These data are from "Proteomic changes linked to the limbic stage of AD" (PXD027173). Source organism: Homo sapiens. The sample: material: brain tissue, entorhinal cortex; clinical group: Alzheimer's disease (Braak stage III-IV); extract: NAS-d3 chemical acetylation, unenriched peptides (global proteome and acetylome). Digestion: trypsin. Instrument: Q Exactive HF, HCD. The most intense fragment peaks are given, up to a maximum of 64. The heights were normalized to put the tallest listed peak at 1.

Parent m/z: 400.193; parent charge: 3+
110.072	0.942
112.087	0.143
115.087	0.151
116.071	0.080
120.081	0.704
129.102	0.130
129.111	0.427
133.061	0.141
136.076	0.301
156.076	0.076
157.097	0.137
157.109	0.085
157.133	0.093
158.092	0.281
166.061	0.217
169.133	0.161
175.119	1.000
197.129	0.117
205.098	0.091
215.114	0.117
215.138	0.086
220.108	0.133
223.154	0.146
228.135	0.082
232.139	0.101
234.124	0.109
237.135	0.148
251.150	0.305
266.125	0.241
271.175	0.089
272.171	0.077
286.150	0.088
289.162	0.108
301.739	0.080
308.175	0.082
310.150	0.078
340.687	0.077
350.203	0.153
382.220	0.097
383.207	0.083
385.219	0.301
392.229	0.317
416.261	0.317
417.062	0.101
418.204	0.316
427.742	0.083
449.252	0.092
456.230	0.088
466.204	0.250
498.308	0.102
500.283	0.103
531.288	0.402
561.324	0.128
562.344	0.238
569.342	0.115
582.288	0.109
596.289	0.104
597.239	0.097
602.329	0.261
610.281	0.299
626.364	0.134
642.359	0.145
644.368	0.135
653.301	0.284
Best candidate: HQAEMALNER (confident)
Modifications: none
Chemical formula: C48H79N17O17S
Monoisotopic mass: 1197.5561 Da
Explained intensity: 33%
Backbone bonds with an ion: 6 of 9
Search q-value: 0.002
Species: Homo sapiens
Measured neutral mass: 1197.557 Da
Order not shown by the fragments: H1-Q2, A3-E4, N8-E9
Labelled peaks:
110.072  imm(H)
112.087  imm(R-NH3)
157.109  y1-H2O
158.092  y1-NH3
175.119  y1
266.125  b2
286.150  y2-H2O
418.204  y3
466.204  b4
531.288  y4
597.239  b5
602.329  y5
Probable second peptide in the scan: RLDIAGR/2 at m/z 400.74, with y2 232.139, b3 385.219, y4 416.261, b5 569.342, b6 626.364, y6 644.368